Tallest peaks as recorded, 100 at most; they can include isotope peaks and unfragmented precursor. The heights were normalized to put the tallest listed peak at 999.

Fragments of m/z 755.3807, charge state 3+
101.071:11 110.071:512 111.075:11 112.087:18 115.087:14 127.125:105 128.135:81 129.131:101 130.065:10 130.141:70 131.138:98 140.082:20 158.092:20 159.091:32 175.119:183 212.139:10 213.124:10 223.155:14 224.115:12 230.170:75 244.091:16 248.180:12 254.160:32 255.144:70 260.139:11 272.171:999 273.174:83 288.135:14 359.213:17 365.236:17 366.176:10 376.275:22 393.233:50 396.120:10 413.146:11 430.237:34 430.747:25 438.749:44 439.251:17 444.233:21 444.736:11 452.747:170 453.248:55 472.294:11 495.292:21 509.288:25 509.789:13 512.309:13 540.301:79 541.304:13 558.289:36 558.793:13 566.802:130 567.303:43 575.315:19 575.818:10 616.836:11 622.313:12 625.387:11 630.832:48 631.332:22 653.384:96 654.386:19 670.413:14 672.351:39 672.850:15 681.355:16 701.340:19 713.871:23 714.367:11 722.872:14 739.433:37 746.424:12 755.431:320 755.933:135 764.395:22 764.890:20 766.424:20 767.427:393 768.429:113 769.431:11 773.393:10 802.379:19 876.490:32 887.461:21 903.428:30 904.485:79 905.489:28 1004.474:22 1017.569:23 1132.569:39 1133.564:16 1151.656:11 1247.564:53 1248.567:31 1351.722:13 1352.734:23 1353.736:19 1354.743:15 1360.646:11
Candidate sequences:
#1 (tmt)-YFLNHIDQTTTWQDPR: 99%
Modifications: a TMT 6/10/11-plex tag on the N-terminus
Elemental formula: C100[13C]4H151N26[15N]O30
Explained intensity: 81%
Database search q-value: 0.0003
Protein's organism: Gallus gallus
Measured neutral mass: 2263.120 Da
Order not shown by the fragments: W12-D14
Assignments:
101.071 → imm Q
110.071 → imm H
111.075 → imm H isotope
112.087 → imm R-NH3
127.125 → tag reporter
128.135 → tag reporter
129.131 → tag reporter
130.141 → tag reporter
131.138 → tag reporter
158.092 → y1-NH3
159.091 → imm W
175.119 → y1
230.170 → tag ion
244.091 → int. DQ
254.160 → y2-H2O
255.144 → y2-NH3
260.139 → int. TW-CO
272.171 → y2
273.174 → y2 isotope
288.135 → int. TW
365.236 → a1
366.176 → int. HID
393.233 → b1
444.233 → b5-NH3++
444.736 → b5-NH3++ isotope
452.747 → b5++
453.248 → b5++ isotope
509.288 → b6++
509.789 → b6++ isotope
512.309 → a2
540.301 → b2
541.304 → b2 isotope
558.289 → b7-NH3++
558.793 → b7-NH3++ isotope
566.802 → b7++
567.303 → b7++ isotope
622.313 → b8-NH3++
625.387 → a3
630.832 → b8++
631.332 → b8++ isotope
653.384 → b3
654.386 → b3 isotope
672.351 → b9-H2O++
672.850 → b9-H2O++ isotope
681.355 → b9++
701.340 → y5
722.872 → b10-H2O++
739.433 → a4
767.427 → b4
768.429 → b4 isotope
769.431 → b4 2nd isotope
773.393 → b11-H2O++
802.379 → y6
876.490 → a5
887.461 → b5-NH3
903.428 → y7
904.485 → b5
905.489 → b5 isotope
1004.474 → y8
1017.569 → b6
1132.569 → prec++
1247.564 → y10
1248.567 → y10 isotope
1360.646 → y11

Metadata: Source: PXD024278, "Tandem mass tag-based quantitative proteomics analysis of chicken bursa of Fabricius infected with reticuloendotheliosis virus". The sample derives from Gallus gallus. Sample conditions: strain: specific-pathogen-free chicken; material: bursa of Fabricius; fraction: 5. The proteins underwent trypsin digestion. Instrument: Q Exactive Plus (fragmentation by HCD).